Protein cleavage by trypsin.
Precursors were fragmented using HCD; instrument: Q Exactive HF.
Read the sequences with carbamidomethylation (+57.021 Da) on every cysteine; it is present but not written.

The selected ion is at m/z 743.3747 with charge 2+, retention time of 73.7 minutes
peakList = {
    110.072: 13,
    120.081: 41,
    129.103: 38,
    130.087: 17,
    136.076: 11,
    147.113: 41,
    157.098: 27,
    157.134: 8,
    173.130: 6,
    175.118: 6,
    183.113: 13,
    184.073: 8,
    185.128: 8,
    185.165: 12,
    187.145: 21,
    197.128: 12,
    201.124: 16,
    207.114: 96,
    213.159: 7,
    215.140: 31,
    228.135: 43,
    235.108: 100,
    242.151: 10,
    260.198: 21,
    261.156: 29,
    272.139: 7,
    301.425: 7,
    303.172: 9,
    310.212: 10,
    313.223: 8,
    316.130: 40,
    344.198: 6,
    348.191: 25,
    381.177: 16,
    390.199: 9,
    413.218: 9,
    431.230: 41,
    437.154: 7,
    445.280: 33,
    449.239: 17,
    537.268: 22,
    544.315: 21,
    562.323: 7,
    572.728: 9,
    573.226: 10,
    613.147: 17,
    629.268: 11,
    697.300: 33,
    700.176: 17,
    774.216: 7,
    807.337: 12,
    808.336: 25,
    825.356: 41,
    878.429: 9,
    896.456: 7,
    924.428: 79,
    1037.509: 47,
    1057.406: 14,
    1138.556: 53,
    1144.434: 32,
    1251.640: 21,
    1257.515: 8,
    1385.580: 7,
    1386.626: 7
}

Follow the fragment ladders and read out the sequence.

The precursor at m/z 743.3747 with charge 2+ has a neutral mass of 1484.735 Da.

In the y series, reading runs from the C-terminus and begins at water plus a proton (19.018):
y1 147.113: +128.095 = K
y2 261.156: +114.043 = N
y3 390.199: +129.043 = E
y4 537.268: +147.069 = F
y5 697.300: +160.032 = C(+57.02)
y6 825.356: +128.056 = Q
y7 924.428: +99.072 = V
y8 1037.509: +113.081 = L/I
y9 1138.556: +101.047 = T
y10 1251.640: +113.084 = L/I
Difference between MH+ and the last y ion: 234.10 = a gap (could be A + Y, or F + S, or H + P, in either order)

b fragments, read from the N-terminus, starting with one proton (1.007):
b2 235.108: +234.101 = a gap (could be A + Y, or F + S, or H + P, in either order)
b3 348.191: +113.083 = L/I
b4 449.239: +101.048 = T
b5 562.323: +113.084 = L/I

Reading, N- to C-terminus: <gap 234.101>LTLVQCFENK (unresolved stretches are given as masses). Each L may be isoleucine.

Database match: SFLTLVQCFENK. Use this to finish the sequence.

234.101 Da is SF, whose residues add up to 234.100.
Whole peptide: calculated 1484.733 Da, measured 1484.735.

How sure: 0.99
Fragment ions: 120.081 is Imm-F, 129.103 is y1-H2O, 130.087 is y1-NH3, 147.113 is y1, 185.165 is int(LV-CO), 187.145 is int(LT-CO), 197.128 is int(LT-H2O), 207.114 is a2, 213.159 is int(LV), 215.140 is int(LT), 228.135 is int(VQ), 235.108 is b2, 261.156 is y2, 348.191 is b3, 390.199 is y3, 431.230 is b4-H2O, 449.239 is b4, 537.268 is y4, 544.315 is b5-H2O, 562.323 is b5, 697.300 is y5, 808.336 is y6-NH3, 825.356 is y6, 924.428 is y7, 1037.509 is y8, 1138.556 is y9, 1251.640 is y10